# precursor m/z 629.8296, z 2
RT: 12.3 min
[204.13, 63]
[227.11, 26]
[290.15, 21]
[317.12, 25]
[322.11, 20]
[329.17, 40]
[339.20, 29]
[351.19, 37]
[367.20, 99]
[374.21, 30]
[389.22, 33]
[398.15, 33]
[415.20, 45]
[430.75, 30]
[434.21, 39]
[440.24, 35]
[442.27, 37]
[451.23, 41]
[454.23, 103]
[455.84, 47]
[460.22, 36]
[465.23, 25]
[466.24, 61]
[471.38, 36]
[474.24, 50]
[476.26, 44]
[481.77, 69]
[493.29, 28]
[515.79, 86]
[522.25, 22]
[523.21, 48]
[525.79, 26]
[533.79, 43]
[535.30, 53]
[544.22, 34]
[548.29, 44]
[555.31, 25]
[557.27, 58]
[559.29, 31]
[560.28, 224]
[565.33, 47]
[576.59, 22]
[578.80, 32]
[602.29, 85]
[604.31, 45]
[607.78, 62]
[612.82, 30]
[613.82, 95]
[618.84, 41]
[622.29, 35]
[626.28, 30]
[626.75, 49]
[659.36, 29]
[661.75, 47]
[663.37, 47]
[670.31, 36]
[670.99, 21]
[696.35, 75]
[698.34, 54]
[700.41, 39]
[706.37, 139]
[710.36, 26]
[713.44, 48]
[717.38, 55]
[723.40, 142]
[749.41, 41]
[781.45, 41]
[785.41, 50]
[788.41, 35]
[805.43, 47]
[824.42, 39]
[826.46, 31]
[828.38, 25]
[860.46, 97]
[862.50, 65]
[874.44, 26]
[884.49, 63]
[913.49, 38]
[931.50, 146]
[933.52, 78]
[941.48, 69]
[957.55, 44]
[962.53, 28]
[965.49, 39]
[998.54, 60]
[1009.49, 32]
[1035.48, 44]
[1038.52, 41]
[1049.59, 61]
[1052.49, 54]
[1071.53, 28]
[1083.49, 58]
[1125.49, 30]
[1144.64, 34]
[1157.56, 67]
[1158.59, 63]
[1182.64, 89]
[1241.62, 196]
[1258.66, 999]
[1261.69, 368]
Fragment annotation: y2 +GK 204.13, y3 +Y 367.20, y4 +S 454.23, y7 +GIV 723.40, y8 +H 860.46, y9 +A 931.50, y10^2 +V 515.79, b7 706.37, b8 +V 805.43, y5-18 535.30, y9-18 913.49, b8-17 788.41, b9-18 874.44, b10-17 1038.52, prec 1258.66
Likeliest peptide: NNVAHGIVSYGK - very strong
Modifications: none
Matched intensity: 33%
Backbone bonds with an ion: 8 of 11
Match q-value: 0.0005
Source protein: Cathepsin G (CTSG, P08311)
Protein positions: 208-219
Precursor neutral mass: 1257.645 Da
Stretches of unproven order: G6-I7, G11-K12

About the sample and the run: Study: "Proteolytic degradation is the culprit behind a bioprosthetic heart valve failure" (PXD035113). In terms of species, the sample is from Homo sapiens. The digesting enzyme was trypsin. MS used: maXis.